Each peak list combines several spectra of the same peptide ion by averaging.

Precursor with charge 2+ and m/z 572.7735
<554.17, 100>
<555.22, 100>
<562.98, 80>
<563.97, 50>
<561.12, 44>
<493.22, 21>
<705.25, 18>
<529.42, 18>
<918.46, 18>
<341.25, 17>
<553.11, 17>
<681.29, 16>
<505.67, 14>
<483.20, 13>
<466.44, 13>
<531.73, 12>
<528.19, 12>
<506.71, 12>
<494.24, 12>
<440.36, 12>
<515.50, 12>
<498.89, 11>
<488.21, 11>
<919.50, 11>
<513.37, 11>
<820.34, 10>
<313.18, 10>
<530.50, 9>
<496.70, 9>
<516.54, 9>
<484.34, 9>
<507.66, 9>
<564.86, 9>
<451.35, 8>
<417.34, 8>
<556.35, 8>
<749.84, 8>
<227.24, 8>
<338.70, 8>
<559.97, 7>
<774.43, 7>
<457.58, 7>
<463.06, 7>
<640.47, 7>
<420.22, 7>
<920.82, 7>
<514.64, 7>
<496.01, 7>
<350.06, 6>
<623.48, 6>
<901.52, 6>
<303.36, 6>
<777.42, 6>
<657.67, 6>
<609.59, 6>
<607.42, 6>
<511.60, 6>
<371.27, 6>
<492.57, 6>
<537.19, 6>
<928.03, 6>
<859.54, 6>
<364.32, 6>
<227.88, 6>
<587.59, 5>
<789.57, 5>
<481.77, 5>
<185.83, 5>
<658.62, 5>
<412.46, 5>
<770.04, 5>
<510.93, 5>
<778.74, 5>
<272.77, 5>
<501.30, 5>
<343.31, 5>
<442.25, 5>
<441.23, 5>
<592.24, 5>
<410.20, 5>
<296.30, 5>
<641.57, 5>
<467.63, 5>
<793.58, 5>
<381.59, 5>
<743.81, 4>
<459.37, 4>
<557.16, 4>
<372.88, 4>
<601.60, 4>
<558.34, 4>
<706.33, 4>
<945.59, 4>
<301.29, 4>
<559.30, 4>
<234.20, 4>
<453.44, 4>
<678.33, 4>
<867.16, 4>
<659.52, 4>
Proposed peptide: IINVNS[Phospho]YNK [0.95]
Elemental formula: C47H78N13O18P
Matched intensity: 21%
Bonds covered: 4 of 8
Marked peaks: 227.24 is b2 | 313.18 is a3 | 341.25 is b3 | 440.36 is b4 | 493.22 is y4-H3PO4 | 554.17 is b5 | 623.48 is b6-H3PO4 | 705.25 is y5 | 820.34 is y7-H3PO4 | 918.46 is y7 | 919.50 is y7 M+1

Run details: The sample comes from Plasmodium falciparum. Frag. method: CID. Expect fragment mass errors of up to 0.5 m/z.